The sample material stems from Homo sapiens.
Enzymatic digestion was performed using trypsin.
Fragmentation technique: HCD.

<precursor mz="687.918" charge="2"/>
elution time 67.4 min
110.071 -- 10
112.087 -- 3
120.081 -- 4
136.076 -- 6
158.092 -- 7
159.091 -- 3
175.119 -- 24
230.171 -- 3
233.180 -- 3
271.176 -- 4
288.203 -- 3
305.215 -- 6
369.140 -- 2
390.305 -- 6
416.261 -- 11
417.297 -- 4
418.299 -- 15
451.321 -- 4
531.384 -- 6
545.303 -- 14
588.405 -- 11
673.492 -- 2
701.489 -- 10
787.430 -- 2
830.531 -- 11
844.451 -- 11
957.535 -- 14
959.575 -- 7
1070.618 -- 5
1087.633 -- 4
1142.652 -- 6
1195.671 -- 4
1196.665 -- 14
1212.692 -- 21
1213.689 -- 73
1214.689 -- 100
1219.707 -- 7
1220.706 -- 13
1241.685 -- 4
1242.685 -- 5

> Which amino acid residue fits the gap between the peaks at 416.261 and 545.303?
Observed difference: 129.042. Matching residue: glutamate (E). Residue mass: 129.043.

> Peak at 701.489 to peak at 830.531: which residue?
A gap of 129.042 fits glutamate (E), residue mass 129.043.

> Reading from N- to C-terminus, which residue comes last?
Residue: arginine (R).

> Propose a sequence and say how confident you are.
(tmtpro)-LLGLEEQLR 99%

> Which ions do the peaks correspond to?
- immonium R-NH3, 112.087
- y1-NH3, 158.092
- y1, 175.119
- y2-NH3, 271.176
- y2, 288.203
- tag ion, 305.215
- a1, 390.305
- y3, 416.261
- b1, 418.299
- b2, 531.384
- y4, 545.303
- b3, 588.405
- a4, 673.492
- b4, 701.489
- y6, 787.430
- b5, 830.531
- y7, 844.451
- y8, 957.535
- b6, 959.575
- b7, 1087.633